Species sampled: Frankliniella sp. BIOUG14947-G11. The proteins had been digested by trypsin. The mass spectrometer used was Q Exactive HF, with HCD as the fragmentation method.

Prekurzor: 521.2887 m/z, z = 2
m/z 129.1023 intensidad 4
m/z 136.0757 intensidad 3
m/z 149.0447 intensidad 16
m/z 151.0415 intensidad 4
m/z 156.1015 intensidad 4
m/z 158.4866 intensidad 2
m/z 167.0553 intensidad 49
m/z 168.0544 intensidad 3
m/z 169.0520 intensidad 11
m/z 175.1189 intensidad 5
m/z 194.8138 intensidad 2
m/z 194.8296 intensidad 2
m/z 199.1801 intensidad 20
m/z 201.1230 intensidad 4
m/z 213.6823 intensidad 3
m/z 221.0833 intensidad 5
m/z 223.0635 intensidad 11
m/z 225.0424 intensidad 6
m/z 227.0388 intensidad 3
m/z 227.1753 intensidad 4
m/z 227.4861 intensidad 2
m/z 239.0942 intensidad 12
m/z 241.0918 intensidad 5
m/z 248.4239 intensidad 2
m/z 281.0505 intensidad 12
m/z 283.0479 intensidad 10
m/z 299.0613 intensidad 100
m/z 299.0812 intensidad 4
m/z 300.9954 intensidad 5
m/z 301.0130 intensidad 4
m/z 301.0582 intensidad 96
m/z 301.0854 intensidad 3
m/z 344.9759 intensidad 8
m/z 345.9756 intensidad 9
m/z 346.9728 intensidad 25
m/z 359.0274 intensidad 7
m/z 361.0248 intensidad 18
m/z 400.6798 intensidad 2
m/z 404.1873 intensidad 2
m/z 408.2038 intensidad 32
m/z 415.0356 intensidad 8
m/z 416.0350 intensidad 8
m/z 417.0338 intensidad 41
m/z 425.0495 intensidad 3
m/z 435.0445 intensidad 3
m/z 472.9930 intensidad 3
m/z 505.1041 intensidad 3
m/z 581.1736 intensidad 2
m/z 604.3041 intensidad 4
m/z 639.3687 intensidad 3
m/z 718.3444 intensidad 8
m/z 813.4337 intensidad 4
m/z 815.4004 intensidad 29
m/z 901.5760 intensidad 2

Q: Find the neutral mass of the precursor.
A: Multiplying (m/z − 1.00728) by 2 gives a neutral mass of 1040.563 Da.

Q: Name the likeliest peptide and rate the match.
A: LIPNK[+72.0211]NDR - fairly high

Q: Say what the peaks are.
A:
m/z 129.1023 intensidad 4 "?"
m/z 136.0757 intensidad 3 "?"
m/z 149.0447 intensidad 16 "?"
m/z 151.0415 intensidad 4 "?"
m/z 156.1015 intensidad 4 "?"
m/z 158.4866 intensidad 2 "?"
m/z 167.0553 intensidad 49 "?"
m/z 168.0544 intensidad 3 "?"
m/z 169.0520 intensidad 11 "?"
m/z 175.1189 intensidad 5 "y1"
m/z 194.8138 intensidad 2 "?"
m/z 194.8296 intensidad 2 "?"
m/z 199.1801 intensidad 20 "a2"
m/z 201.1230 intensidad 4 "?"
m/z 213.6823 intensidad 3 "?"
m/z 221.0833 intensidad 5 "?"
m/z 223.0635 intensidad 11 "?"
m/z 225.0424 intensidad 6 "?"
m/z 227.0388 intensidad 3 "?"
m/z 227.1753 intensidad 4 "b2"
m/z 227.4861 intensidad 2 "?"
m/z 239.0942 intensidad 12 "?"
m/z 241.0918 intensidad 5 "?"
m/z 248.4239 intensidad 2 "?"
m/z 281.0505 intensidad 12 "?"
m/z 283.0479 intensidad 10 "?"
m/z 299.0613 intensidad 100 "?"
m/z 299.0812 intensidad 4 "?"
m/z 300.9954 intensidad 5 "?"
m/z 301.0130 intensidad 4 "?"
m/z 301.0582 intensidad 96 "?"
m/z 301.0854 intensidad 3 "?"
m/z 344.9759 intensidad 8 "?"
m/z 345.9756 intensidad 9 "?"
m/z 346.9728 intensidad 25 "?"
m/z 359.0274 intensidad 7 "?"
m/z 361.0248 intensidad 18 "?"
m/z 400.6798 intensidad 2 "?"
m/z 404.1873 intensidad 2 "y3"
m/z 408.2038 intensidad 32 "y6^2"
m/z 415.0356 intensidad 8 "?"
m/z 416.0350 intensidad 8 "?"
m/z 417.0338 intensidad 41 "?"
m/z 425.0495 intensidad 3 "?"
m/z 435.0445 intensidad 3 "?"
m/z 472.9930 intensidad 3 "?"
m/z 505.1041 intensidad 3 "?"
m/z 581.1736 intensidad 2 "?"
m/z 604.3041 intensidad 4 "y4"
m/z 639.3687 intensidad 3 "?"
m/z 718.3444 intensidad 8 "y5"
m/z 813.4337 intensidad 4 "?"
m/z 815.4004 intensidad 29 "y6"
m/z 901.5760 intensidad 2 "?"

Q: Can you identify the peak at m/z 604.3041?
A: Peak at m/z 604.3041, assigned y4: the last 4 residues (KNDR), charge 1+.